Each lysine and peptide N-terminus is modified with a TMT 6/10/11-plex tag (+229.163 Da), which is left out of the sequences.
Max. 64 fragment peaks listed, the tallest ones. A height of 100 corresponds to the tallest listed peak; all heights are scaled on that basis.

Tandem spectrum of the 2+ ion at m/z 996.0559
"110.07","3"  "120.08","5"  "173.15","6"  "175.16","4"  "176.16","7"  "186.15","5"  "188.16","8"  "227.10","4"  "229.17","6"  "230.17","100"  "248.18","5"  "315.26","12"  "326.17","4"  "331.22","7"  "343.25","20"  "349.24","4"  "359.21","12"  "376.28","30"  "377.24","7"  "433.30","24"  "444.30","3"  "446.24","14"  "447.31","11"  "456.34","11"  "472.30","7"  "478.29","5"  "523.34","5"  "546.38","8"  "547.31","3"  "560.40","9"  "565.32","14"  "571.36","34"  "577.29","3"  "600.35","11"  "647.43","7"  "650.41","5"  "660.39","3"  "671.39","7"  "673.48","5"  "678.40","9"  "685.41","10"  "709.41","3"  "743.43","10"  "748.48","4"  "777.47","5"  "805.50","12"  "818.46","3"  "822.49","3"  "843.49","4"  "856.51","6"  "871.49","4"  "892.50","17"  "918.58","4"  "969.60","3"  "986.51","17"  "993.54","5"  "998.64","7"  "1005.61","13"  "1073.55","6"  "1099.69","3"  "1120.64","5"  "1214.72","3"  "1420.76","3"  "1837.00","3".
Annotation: 376.28 = y(1), 433.30 = y(2), 546.38 = y(3), 647.43 = y(4), 748.48 = y(5), 805.50 = y(6), 918.58 = y(7), 1005.61 = y(8), 1120.64 = y(9), 1420.76 = y(11), 343.25 = b(1), 456.34 = b(2), 571.36 = b(3), 685.41 = b(4), 871.49 = b(5), 986.51 = b(6), 1073.55 = b(7), 315.26 = a(1), 843.49 = a(5), 230.17 = tag ion
Match: LLDNWDSLGTTLGK
Estimated confidence: confident
Lower-ranked matches: none in contention
Modified residues: only the fixed ones; Elemental formula: C84[13C]8H149N19[15N]2O27; Explained intensity: 55%; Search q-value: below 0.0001; Taxon: Equus caballus; Residues whose order the peaks leave open: none
Probable co-eluting peptide: FTSIVDTPEVILAK/2 at m/z 996.09, with 447.31 = y(2), 478.29 = b(2), 560.40 = y(3), 565.32 = b(3), 673.48 = y(4), 678.40 = b(4), 777.47 = b(5), 892.50 = b(6), 993.54 = b(7), 998.64 = y(7), 1099.69 = y(8), 1214.72 = y(9)

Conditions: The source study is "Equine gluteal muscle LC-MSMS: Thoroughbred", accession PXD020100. Sampled organism(s): Equus caballus. The study asks which muscle proteins and pathways underlie susceptibility to recurrent exertional rhabdomyolysis in Thoroughbred racehorses. Gluteus medius biopsies from race-trained mares taken after exercise were compared between healthy controls and RER-susceptible horses (between episodes) by TMT-labelled quantitative proteomics; dantrolene-treated susceptible horses were studied by RNA-seq. The single deposited run is a merged TMT11 multiplex containing all samples. The sample: strain: Thoroughbred; material: gluteus medius muscle; mixed groups: 5 RER-susceptible and 5 control horses in one TMT11 multiplex. Proteins were cut into peptides with trypsin. The measurements were made on Q Exactive HF.